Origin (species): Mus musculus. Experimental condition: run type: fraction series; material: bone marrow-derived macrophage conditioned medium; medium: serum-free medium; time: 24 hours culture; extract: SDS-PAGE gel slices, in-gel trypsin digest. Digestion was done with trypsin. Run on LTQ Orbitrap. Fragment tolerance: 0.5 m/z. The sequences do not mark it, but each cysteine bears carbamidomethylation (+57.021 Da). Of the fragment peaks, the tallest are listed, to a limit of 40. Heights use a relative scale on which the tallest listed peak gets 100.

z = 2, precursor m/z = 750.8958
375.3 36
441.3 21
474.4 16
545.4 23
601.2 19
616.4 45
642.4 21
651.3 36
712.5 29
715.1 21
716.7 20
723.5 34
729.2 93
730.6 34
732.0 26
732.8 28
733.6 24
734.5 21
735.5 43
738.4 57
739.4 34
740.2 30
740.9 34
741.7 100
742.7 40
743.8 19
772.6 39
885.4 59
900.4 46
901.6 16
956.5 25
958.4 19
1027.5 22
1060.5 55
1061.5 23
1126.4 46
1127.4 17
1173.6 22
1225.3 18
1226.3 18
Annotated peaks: y(7) at 772.6; y(8) at 900.4; y(9) at 1060.5; y(10) at 1173.6; y(11)++ at 651.3; b(4) at 441.3; b(5) at 601.2; b(6) at 729.2; b(8) at 958.4; y(11)-H2O++ at 642.4; a(9) at 1027.5; precursor-H2O++ at 741.7; y(8) M+1 at 901.6; y(9) M+1 at 1061.5
Sequences that fit: {"AQKLCKNDPEGIK": "99%"}
PTMs: only the fixed ones
Molecular formula: C63H109N19O21S
Monoisotopic mass: 1499.7766 Da
Mass error: +0.3 ppm
Share of listed intensity explained: 40%
Cleavages seen: 6 of 12
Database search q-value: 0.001
Taxon: Mus musculus
Observed mass: 1499.777 Da
Order not shown by the fragments: A1-Q2, N7-D8, P9-K13